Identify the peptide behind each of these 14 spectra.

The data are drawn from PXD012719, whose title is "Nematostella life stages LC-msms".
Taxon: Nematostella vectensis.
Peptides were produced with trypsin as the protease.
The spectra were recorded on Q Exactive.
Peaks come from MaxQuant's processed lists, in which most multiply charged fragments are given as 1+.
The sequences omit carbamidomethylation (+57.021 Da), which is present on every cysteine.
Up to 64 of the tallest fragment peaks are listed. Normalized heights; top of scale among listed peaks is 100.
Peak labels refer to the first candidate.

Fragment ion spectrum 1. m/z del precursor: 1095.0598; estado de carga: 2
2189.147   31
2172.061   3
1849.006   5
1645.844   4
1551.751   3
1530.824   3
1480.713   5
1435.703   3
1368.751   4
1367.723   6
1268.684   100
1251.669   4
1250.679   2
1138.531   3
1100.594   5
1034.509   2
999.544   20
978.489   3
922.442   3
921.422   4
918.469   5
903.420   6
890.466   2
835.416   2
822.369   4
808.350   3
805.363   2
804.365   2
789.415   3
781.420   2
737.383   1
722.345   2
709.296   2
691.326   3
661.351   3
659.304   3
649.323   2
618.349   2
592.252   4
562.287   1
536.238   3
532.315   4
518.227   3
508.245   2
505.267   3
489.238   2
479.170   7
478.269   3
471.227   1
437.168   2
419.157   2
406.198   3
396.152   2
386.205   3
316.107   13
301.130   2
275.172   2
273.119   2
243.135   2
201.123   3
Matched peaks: y5+ 532.315; y6+ 661.351; y7+ 789.415; y9+ 999.544; y10+ 1100.594; y12+ 1268.684; y14+ 1530.824; y15+ 1645.844; b2+ 201.123; b4+ 386.205; b7+ 659.304; b8+ 822.369; b9+ 921.422; y12-H2O+ 1250.679; y12-NH3+ 1251.669; b8-H2O+ 804.365; b9-H2O+ 903.420; internal SGQ 273.119; internal SADY 437.168
Interpretation: LSGQSADYVPATPIQENGTIK
P(correct): 99%
PTMs: none
Error: +1.8 ppm
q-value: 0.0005
Species: Nematostella vectensis

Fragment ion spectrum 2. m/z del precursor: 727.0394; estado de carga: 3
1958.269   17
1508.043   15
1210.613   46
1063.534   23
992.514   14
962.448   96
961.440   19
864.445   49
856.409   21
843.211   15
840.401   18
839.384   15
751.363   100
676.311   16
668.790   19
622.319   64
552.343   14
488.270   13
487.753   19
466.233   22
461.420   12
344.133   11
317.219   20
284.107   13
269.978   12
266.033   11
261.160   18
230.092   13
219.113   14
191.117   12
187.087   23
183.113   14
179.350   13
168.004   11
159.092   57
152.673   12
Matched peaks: y4+ 466.233; y6+ 622.319; y7+ 751.363; y8+ 864.445; y9+ 992.514; y10+ 1063.534; y11+ 1210.613; b8+ 856.409; y9-H2O++ 487.753; b8-NH3+ 839.384; internal FA-CO 191.117; internal FA 219.113; internal IF 261.160
Interpretation: QVLSANNEIFAQIEGVFDGK
P(correct): 90%
PTMs: none
Error: +0.3 ppm
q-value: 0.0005
Species: Nematostella vectensis

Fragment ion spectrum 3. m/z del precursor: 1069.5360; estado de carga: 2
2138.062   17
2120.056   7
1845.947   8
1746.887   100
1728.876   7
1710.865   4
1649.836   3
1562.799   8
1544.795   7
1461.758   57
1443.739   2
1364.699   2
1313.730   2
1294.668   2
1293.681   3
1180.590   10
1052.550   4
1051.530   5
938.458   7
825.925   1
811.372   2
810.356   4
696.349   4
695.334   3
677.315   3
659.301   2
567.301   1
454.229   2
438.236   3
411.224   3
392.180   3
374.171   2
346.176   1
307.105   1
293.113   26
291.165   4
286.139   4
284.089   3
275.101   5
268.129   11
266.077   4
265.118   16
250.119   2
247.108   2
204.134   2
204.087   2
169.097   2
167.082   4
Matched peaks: y2+ 204.134; y3+ 291.165; y4+ 438.236; y6+ 695.334; y7+ 810.356; y8+ 938.458; y9+ 1051.530; y10+ 1180.590; y11+ 1293.681; y12+ 1364.699; y13+ 1461.758; y14+ 1562.799; y15+ 1649.836; y16+ 1746.887; y17+ 1845.947; b2+ 293.113; b3+ 392.180; b6+ 677.315; b13+ 1443.739; y14-H2O+ 1544.795; y16-H2O+ 1728.876; b2-H2O+ 275.101; b3-H2O+ 374.171; b6-H2O+ 659.301; a2+ 265.118; precursor+ 2138.062; internal PA 169.097; internal PST-H2O 268.129; internal PST 286.139; internal PAIE 411.224; internal PSTPA 454.229
Interpretation: EYVPSTPAIEIKDQEFSGK
P(correct): 99%
PTMs: none
Error: -0.2 ppm
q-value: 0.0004
Species: Nematostella vectensis

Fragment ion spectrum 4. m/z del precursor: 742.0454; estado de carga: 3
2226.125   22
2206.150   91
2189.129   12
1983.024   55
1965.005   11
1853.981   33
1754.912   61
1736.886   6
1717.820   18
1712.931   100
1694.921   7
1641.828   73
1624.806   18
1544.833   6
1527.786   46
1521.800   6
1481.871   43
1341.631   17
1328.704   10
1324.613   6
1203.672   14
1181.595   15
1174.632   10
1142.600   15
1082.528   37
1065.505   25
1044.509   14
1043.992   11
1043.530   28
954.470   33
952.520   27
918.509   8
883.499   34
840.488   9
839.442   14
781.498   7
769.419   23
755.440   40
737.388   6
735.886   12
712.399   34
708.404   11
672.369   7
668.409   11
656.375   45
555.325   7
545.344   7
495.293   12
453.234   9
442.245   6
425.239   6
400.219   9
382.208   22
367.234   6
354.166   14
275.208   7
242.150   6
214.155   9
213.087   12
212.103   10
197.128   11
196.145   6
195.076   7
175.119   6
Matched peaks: y2+ 275.208; y5+ 545.344; y6+ 708.404; y7+ 839.442; y8+ 954.470; y9+ 1082.528; y10+ 1181.595; y11+ 1341.631; b6+ 656.375; b7+ 755.440; b8+ 883.499; b9+ 1043.530; b10+ 1142.600; y9-NH3+ 1065.505; y11-NH3+ 1324.613
Interpretation: RLGLSEVQCVQDMYNGVKK
P(correct): 99%
PTMs: only the fixed ones
Error: +0.2 ppm
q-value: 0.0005

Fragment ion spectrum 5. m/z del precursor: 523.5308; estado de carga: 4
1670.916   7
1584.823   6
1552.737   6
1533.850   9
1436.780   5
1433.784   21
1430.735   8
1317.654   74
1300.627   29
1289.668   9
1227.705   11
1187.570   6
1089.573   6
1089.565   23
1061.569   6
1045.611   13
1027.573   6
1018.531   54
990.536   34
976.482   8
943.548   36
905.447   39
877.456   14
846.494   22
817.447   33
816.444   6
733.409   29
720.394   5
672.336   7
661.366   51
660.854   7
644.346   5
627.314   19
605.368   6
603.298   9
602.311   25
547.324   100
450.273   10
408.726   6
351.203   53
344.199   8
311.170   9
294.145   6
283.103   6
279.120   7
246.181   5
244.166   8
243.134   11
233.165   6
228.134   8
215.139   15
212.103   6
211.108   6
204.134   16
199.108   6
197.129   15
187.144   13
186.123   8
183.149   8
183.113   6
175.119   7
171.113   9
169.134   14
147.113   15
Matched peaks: y1+ 147.113; y2+ 204.134; y3+ 351.203; y4+ 450.273; y5+ 547.324; y6+ 661.366; b7+ 905.447; b8+ 1018.531; b9+ 1089.573; b10++ 602.311; b11+ 1317.654; b12+ 1430.735; y2-H2O+ 186.123; y6-NH3+ 644.346; b11-NH3+ 1300.627; a7+ 877.456; a8+ 990.536; a9+ 1061.569; internal PV-CO 169.134; internal PV 197.129; internal NP 212.103; internal NL 228.134; internal NPV 311.170; internal PVF 344.199
Interpretation: IKDRDNYIANNLNPVFGK
P(correct): 99%
PTMs: none
Error: +1.5 ppm
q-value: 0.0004
Species: Nematostella vectensis

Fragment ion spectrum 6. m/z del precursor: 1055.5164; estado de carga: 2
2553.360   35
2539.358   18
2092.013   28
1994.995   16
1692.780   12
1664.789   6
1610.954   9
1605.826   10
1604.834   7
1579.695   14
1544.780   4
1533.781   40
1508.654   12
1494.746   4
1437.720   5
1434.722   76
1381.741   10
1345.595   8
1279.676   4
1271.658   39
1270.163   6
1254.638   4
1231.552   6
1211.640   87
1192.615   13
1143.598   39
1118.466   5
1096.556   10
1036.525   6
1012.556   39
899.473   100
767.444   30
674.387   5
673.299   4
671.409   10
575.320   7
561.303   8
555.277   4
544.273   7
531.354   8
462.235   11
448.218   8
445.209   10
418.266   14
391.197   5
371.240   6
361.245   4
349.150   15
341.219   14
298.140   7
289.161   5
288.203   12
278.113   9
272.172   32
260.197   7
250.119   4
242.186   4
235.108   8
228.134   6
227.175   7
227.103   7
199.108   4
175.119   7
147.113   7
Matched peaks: y1+ 147.113; y2+ 260.197; y3+ 361.245; y4+ 418.266; y5+ 531.354; y13+ 1544.780; y16+ 1994.995; b8+ 1118.466; b9+ 1231.552; b10+ 1345.595; b10++ 673.299; b11+ 1508.654; b12+ 1579.695; b13+ 1692.780; y2-H2O+ 242.186; a2+ 235.108; a13+ 1664.789
Interpretation: DFFREEYMLNYAIGTLK
P(correct): 90%
PTMs: none
Error: -2.8 ppm
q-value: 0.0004
Species: Nematostella vectensis

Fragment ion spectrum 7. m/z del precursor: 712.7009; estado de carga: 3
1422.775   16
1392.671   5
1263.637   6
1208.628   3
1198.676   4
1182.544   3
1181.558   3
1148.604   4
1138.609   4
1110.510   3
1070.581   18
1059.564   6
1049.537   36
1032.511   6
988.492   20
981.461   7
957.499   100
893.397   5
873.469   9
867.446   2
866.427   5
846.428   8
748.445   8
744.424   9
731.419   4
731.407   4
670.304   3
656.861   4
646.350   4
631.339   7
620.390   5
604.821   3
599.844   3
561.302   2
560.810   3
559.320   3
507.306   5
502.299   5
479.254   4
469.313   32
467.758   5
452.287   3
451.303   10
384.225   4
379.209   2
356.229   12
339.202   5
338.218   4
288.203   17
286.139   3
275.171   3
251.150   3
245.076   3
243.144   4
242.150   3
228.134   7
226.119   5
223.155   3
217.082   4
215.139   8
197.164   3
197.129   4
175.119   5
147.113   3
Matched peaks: y1+ 147.113; y2+ 275.171; y4+ 502.299; y5+ 631.339; y6+ 744.424; y7+ 873.469; y8+ 988.492; b4+ 507.306; b5+ 620.390; b6+ 748.445; b8++ 467.758; b9+ 1049.537; b10+ 1148.604; b11+ 1263.637; b12+ 1392.671; b6-NH3+ 731.419; b9-NH3+ 1032.511; internal IQH 379.209
Interpretation: KIQHLQADDVDELENLQK
P(correct): 99%
PTMs: none
Error: -2.3 ppm
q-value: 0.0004
Species: Nematostella vectensis

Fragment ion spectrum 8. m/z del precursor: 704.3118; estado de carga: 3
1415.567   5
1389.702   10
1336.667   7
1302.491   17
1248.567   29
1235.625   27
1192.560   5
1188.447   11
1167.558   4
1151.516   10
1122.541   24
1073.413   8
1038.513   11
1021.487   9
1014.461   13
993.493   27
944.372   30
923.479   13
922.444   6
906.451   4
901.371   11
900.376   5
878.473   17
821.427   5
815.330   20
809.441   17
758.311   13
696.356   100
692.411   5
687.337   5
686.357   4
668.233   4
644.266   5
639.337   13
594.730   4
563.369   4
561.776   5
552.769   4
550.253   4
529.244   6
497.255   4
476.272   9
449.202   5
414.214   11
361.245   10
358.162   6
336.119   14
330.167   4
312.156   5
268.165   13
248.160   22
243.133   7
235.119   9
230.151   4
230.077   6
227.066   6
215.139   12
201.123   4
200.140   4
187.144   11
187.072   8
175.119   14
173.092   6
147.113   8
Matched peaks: y1+ 147.113; y2+ 248.160; y3+ 361.245; y4+ 476.272; y5+ 639.337; y6+ 696.356; y7+ 809.441; y8+ 923.479; y9+ 1038.513; y10+ 1167.558; b3+ 414.214; b4+ 529.244; b5+ 644.266; b7+ 758.311; b8+ 815.330; b9+ 944.372; b10+ 1073.413; b11+ 1188.447; b11++ 594.730; b12+ 1302.491; b13+ 1415.567; y2-H2O+ 230.151; y8-NH3+ 906.451; y9-NH3+ 1021.487; internal GE 187.072; internal IT-CO 187.144; internal IT 215.139; internal DN 230.077; internal DIT-H2O 312.156; internal DIT 330.167; internal GYD 336.119; internal LGYD 449.202
Interpretation: LYHDDGGGEEDNLGYDITK
P(correct): 99%
PTMs: none
Error: +0.4 ppm
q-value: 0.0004

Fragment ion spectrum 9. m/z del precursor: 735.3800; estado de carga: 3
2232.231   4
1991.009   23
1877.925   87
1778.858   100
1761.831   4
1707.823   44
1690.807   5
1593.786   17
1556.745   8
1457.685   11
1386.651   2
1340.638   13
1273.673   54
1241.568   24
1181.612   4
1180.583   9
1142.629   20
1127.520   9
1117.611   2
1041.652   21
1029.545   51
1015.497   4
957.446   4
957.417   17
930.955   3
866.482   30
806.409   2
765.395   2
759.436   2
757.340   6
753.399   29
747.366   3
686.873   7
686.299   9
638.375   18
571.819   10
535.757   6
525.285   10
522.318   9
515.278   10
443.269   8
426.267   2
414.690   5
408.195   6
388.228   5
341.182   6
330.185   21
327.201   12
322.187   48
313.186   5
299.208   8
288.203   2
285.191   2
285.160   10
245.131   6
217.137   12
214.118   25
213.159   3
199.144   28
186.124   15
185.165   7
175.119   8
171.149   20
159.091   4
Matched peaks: y1+ 175.119; y2+ 322.187; y12+ 1593.786; y13+ 1707.823; y14+ 1778.858; y15+ 1877.925; y16+ 1991.009; b3+ 214.118; b4+ 327.201; b5+ 426.267; y13-NH3+ 1690.807; y14-NH3+ 1761.831; y15-NH3++ 930.955; a3+ 186.124; a4+ 299.208; internal VI-CO 185.165; internal VI 213.159
Interpretation: GGVIVANGYQNVIYYRDFR
P(correct): 90%
PTMs: none
Error: +0.3 ppm
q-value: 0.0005
Species: Nematostella vectensis

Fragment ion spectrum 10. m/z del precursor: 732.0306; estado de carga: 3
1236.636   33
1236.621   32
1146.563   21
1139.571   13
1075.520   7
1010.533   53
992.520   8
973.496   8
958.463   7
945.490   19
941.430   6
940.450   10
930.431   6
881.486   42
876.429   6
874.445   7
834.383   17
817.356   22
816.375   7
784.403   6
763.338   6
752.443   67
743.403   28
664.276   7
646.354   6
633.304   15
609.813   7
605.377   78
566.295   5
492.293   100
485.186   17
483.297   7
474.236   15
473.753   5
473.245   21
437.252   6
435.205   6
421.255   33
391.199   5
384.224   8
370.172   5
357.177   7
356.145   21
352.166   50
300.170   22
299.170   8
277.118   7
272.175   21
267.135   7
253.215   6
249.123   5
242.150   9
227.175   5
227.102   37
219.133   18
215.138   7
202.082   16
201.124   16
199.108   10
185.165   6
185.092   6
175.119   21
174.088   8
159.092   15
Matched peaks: y1+ 175.119; y3+ 421.255; y4+ 492.293; y5+ 605.377; y6+ 752.443; y7+ 881.486; y8+ 1010.533; y9+ 1139.571; y10+ 1236.621; b2+ 300.170; b6+ 784.403; b8+ 958.463; y8-H2O+ 992.520; y10-H2O++ 609.813; b8-H2O+ 940.450; b8-NH3+ 941.430; a2+ 272.175; internal SP 185.092; internal PE-CO 199.108; internal PE 227.102; internal LL 227.175; internal EF-CO 249.123; internal EF 277.118; internal PEE 356.145; internal LDQ 357.177; internal PEEE 485.186; immonium W 159.092
Interpretation: WLLDQQSSPEEEFIAFVR
P(correct): 99%
PTMs: none
Error: -1.9 ppm
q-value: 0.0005
Species: Nematostella vectensis

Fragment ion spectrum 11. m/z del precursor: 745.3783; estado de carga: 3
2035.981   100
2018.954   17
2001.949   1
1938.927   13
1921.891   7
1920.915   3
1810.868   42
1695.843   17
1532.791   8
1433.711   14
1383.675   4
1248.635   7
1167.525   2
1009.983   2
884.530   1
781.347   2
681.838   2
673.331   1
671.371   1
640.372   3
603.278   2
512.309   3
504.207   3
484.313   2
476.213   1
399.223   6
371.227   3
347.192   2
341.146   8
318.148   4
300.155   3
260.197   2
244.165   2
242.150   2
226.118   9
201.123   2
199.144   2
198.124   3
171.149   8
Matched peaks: y2+ 260.197; y11+ 1248.635; y12++ 681.838; y13+ 1433.711; y14+ 1532.791; y15+ 1695.843; y16+ 1810.868; y17+ 1938.927; y18+ 2035.981; b2+ 199.144; y4-NH3+ 371.227; y12-NH3++ 673.331; y17-H2O+ 1920.915; y17-NH3+ 1921.891; y18-NH3+ 2018.954; y18-NH3++ 1009.983; a2+ 171.149; internal PQ-CO 198.124; internal PQ 226.118; internal GAL 242.150; internal PQD 341.146; internal PQDY 504.207; internal PQDYV 603.278
Interpretation: VVPQDYVANPNDRNYTGALK
P(correct): 90%
PTMs: none
Error: +0.1 ppm
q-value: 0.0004
Species: Nematostella vectensis

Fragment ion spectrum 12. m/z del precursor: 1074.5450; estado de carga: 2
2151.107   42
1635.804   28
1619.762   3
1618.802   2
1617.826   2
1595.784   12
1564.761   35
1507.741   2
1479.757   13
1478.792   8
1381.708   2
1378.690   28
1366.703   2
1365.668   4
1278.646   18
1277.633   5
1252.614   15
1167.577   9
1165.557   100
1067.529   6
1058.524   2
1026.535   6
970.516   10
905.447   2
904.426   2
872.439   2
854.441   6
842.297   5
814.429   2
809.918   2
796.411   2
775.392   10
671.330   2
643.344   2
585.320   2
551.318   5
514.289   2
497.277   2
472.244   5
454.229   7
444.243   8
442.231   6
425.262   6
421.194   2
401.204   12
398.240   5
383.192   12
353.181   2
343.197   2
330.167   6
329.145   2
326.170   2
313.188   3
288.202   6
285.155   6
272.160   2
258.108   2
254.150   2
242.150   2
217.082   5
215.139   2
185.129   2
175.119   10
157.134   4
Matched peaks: y1+ 175.119; y2+ 288.202; y6+ 775.392; y7+ 904.426; y10+ 1277.633; y11+ 1378.690; b2+ 185.129; b3+ 272.160; b4+ 401.204; b5+ 514.289; b6+ 585.320; b3-H2O+ 254.150; b4-H2O+ 383.192; b9-NH3+ 854.441; a2+ 157.134; internal IAG 242.150; internal LSE 330.167; internal QTL 343.197
Interpretation: ALSEIAGQTLPYETQEEIR
P(correct): 99%
PTMs: none
Error: +0.4 ppm
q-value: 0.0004
Species: Nematostella vectensis

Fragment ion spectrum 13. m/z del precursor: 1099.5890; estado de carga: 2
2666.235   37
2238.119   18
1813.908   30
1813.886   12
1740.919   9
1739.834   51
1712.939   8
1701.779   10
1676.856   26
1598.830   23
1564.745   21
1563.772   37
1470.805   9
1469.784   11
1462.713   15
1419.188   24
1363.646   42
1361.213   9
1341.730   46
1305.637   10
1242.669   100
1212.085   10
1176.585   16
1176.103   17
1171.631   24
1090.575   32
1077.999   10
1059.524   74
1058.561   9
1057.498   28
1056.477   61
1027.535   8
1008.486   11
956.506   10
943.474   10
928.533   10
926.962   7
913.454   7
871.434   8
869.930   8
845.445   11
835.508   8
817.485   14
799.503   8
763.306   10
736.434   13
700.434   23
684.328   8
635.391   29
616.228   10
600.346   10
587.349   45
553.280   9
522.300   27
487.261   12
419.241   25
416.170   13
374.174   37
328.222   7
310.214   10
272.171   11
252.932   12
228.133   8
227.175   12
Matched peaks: y5+ 587.349; y6+ 700.434; y7+ 799.503; y8+ 928.533; y10+ 1171.631; y11+ 1242.669; y12+ 1341.730; y13+ 1469.784; y14+ 1598.830; b3+ 374.174; b4+ 487.261; b5+ 600.346; b8+ 956.506; b9+ 1027.535; precursor-H2O++ 1090.575
Interpretation: IMELLEQVANEEVIGELLR
P(correct): 99%
PTMs: none
Error: -1.4 ppm
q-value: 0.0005
Species: Nematostella vectensis

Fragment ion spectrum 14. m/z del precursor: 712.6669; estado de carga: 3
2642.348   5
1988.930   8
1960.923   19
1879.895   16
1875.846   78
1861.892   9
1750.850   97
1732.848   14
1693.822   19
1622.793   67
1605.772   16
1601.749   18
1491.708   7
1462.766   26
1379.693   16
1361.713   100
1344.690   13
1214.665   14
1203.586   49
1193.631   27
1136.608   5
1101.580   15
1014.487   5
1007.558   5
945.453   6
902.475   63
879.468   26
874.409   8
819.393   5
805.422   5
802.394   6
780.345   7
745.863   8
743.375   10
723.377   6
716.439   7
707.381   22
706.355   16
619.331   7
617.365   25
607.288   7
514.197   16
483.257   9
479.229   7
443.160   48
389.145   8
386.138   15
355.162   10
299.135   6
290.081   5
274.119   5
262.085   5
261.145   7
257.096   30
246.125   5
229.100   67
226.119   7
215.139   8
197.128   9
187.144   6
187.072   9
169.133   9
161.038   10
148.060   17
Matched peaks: y4+ 479.229; y5+ 607.288; y6+ 706.355; y7+ 805.422; y8+ 902.475; b6+ 743.375; b7+ 874.409; b8+ 945.453; y9-NH3+ 1014.487
Interpretation: IDHTLYMACEPVVQTACK
P(correct): 90%
PTMs: only the fixed ones
Error: -2.9 ppm
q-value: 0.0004
Species: Nematostella vectensis